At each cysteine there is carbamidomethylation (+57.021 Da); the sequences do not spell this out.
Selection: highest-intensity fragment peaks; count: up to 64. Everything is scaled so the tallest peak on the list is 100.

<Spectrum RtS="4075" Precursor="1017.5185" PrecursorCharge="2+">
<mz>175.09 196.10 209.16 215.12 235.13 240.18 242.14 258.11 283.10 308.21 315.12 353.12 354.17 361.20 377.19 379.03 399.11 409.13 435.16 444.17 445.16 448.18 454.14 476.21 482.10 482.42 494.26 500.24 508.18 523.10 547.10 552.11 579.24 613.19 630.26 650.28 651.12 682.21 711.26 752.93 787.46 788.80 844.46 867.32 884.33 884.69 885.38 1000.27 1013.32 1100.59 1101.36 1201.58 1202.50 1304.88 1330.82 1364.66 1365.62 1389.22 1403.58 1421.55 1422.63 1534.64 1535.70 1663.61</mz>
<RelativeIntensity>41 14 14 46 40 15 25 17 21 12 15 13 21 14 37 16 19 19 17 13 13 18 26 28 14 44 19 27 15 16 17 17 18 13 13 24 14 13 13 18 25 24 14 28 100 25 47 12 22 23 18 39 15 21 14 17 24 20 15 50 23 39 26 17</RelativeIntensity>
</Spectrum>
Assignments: [(884.33, "y8"), (1421.55, "y13"), (215.12, "a2"), (482.42, "b4-H2O"), (175.09, "y1"), (1534.64, "y14"), (1201.58, "y11"), (867.32, "y8-NH3"), (500.24, "b4"), (1535.70, "y14 isotope"), (787.46, "y7"), (650.28, "y6"), (1422.63, "y13 isotope"), (1100.59, "y10"), (1013.32, "y9"), (354.17, "b3-NH3"), (409.13, "y3"), (579.24, "y5"), (1663.61, "y15"), (1364.66, "y12"), (1202.50, "y11 isotope"), (508.18, "y4"), (1403.58, "y13-H2O"), (613.19, "b5"), (711.26, "y13 2+"), (353.12, "b3-H2O")]
Proposed peptide: ELKELGYTSEPHAAVAYR
Match confidence: 99%
Lower-ranked matches: none close
Formula: C91H140N24O29
Monoisotopic mass: 2033.0218 Da
Bond coverage: 14 of 17
Protein match: Threonine synthase (thrC, P00934)
Residues whose order the peaks leave open: E1-K3, A16-Y17

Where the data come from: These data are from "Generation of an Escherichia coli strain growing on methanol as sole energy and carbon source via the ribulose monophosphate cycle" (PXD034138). Sample from Escherichia coli. Sample conditions: material: cells. Proteolysis was carried out with trypsin. Data acquired on Orbitrap Fusion Lumos. The fragment scans are low resolution (about ±0.5 m/z).